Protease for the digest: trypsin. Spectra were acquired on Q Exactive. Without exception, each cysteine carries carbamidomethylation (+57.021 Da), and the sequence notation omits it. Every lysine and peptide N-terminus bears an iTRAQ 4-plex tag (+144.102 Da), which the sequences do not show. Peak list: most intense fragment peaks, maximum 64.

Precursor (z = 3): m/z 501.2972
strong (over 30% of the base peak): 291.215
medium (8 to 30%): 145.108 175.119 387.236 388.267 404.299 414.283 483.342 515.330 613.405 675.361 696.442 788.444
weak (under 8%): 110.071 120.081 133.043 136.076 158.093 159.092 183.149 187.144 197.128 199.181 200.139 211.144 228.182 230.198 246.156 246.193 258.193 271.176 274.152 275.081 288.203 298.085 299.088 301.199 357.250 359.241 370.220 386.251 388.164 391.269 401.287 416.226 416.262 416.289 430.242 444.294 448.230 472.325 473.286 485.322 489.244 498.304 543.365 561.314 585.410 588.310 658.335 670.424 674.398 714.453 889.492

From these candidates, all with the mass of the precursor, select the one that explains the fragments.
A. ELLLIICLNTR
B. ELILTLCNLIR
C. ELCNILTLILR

B = ELILTLCNLIR. How many b and y ions does each candidate match? 5 for A, 11 for B and 5 for C.

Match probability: 0.90
Peak assignments: 133.043 = immonium C(cam); 145.108 = cleaved tag; 158.093 = y(1)-NH3; 175.119 = y(1); 246.156 = a(1); 271.176 = y(2)-NH3; 274.152 = b(1); 288.203 = y(2); 359.241 = a(2); 387.236 = b(2); 388.164 = internal LCN; 401.287 = y(3); 472.325 = a(3); 498.304 = y(4)-NH3; 515.330 = y(4); 585.410 = a(4); 613.405 = b(4); 658.335 = y(5)-NH3; 675.361 = y(5); 696.442 = b(5)-H2O; 714.453 = b(5); 788.444 = y(6); 889.492 = y(7)